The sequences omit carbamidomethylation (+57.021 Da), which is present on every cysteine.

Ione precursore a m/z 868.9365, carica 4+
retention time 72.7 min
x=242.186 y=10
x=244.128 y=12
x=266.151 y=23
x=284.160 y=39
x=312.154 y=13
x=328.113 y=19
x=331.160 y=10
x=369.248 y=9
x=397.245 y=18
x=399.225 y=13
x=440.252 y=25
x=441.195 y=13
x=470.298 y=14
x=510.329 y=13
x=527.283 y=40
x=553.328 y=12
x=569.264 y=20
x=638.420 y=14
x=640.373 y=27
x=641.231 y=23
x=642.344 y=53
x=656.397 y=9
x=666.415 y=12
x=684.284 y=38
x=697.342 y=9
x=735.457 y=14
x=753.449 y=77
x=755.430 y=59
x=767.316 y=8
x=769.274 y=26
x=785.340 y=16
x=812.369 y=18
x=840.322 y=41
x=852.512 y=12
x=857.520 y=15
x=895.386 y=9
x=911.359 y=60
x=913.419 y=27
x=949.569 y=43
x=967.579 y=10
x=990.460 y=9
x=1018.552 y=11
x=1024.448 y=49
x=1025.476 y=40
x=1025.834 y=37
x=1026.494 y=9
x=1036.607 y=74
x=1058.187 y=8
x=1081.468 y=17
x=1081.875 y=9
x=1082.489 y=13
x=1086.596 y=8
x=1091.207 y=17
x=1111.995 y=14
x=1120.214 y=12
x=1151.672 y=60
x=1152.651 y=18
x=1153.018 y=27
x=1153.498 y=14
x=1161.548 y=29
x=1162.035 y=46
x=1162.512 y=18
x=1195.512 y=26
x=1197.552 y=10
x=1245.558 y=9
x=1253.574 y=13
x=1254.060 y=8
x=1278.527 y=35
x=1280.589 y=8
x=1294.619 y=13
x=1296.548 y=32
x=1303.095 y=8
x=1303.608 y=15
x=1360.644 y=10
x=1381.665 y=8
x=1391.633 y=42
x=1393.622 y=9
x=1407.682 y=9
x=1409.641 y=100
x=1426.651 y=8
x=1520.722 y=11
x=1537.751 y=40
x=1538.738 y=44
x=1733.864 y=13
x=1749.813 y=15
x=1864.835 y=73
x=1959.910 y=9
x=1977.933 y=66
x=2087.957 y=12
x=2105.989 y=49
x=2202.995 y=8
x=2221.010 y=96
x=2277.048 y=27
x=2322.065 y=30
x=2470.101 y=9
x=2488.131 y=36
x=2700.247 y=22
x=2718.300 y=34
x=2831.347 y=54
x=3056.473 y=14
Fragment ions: y4 (399.225), y6 (642.344), y7 (755.430), y9 (967.579), y11 (1151.672), b5 (641.231), b7 (840.322), b8 (911.359), b9 (1024.448), b10 (1081.468), b11 (1195.512), b12 (1296.548), b13 (1409.641), b14 (1537.751), b16 (1749.813), b17 (1864.835), b18 (1977.933), b19 (2105.989), b20 (2221.010), b21 (2322.065), b23++ (1253.574), b24++ (1303.095), b25 (2718.300), y3-H2O (284.160), y9-H2O (949.569), y10-H2O (1036.607), b13-H2O (1391.633), b14-NH3 (1520.722), b18-H2O (1959.910), b19-H2O (2087.957), b20-H2O (2202.995), b21-NH3++ (1153.018), b23-H2O (2488.131), b26-NH3++ (1407.682), b28-H2O (3056.473), LK internal (242.186), KD internal (244.128), DPV internal (312.154), PDD internal (328.113), PSVL internal (397.245), KDPV internal (440.252), PDDL internal (441.195), LLKD internal (470.298), PSVLL internal (510.329), PSVLLK internal (638.420), PDDLQD internal (684.284), b24++ iso1 (1303.608)
ID: WSDDHQAALGNTLKPDDLQDTPSVLLKDPVSP
Probability: 0.99
Elemental formula: C152H238N40O53
Calculated mass: 3471.7158 Da
Error: +0.3 ppm
Backbone bonds with an ion: 20 of 31
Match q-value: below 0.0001
Protein's organism: Sordaria macrospora
Peptide ends: one end was not made by the enzyme
Residues whose order the peaks leave open: W1-H5, Q6-A7, P15-D16, P22-S23, K27-D28, P29-P32

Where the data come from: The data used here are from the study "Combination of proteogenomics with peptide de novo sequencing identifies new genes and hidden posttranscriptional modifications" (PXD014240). Taxonomy: Sordaria macrospora. Experimental condition: strain: R19027 (wild type); genotype: wild type; genome: PRJNA391581; material: mycelium; time: 7 days; medium: BMM liquid medium; method: trypsin digestion, pH 8. Proteolytic enzyme: trypsin.